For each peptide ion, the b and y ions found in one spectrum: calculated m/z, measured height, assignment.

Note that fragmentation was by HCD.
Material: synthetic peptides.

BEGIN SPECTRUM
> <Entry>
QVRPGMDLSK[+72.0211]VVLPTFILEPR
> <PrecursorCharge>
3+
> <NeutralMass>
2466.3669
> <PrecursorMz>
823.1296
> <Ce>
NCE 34
175.119 (25) y1, 228.134 (13) b2, 272.172 (34) y2,
384.235 (6) b3, 401.214 (4) y3, 486.779 (3) y8 2+,
514.298 (6) y4, 592.808 (15) b10 2+, 627.382 (4) y5,
642.342 (15) b11 2+, 691.877 (4) b12 2+, 774.451 (6) y6,
784.377 (12) b7, 875.499 (6) y7, 897.461 (12) b8,
972.551 (100) y8, 984.493 (24) b9, 1085.635 (26) y9,
1184.609 (12) b10, 1184.704 (19) y10, 1283.678 (10) b11,
1382.746 (8) b12, 1495.830 (5) b13
END SPECTRUM

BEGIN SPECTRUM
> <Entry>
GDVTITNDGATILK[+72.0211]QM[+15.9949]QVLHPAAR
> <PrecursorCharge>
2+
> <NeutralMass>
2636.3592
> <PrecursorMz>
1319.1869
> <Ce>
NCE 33
175.119 (15) y1, 246.156 (7) y2, 272.124 (10) b3,
317.193 (2) y3, 373.172 (18) b4, 414.246 (100) y4,
486.256 (2) b5, 551.305 (42) y5, 587.304 (3) b6,
664.389 (22) y6, 763.457 (8) y7, 891.516 (9) y8,
911.504 (3) y16 2+, 1038.551 (5) y9, 1045.480 (3) b11,
1166.610 (9) y10, 1366.726 (9) y11, 1479.810 (10) y12,
1592.894 (3) y13, 1693.942 (4) y14
END SPECTRUM

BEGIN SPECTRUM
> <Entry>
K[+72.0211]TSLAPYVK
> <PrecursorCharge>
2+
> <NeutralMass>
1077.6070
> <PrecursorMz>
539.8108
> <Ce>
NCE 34
147.113 (69) y1, 246.181 (18) y2, 302.171 (24) b2,
389.203 (17) b3, 409.245 (10) y3, 502.287 (8) b4,
506.297 (100) y4, 573.324 (7) b5, 577.334 (33) y5,
670.377 (7) b6, 690.419 (17) y6, 777.451 (87) y7,
833.440 (16) b7, 878.498 (45) y8
END SPECTRUM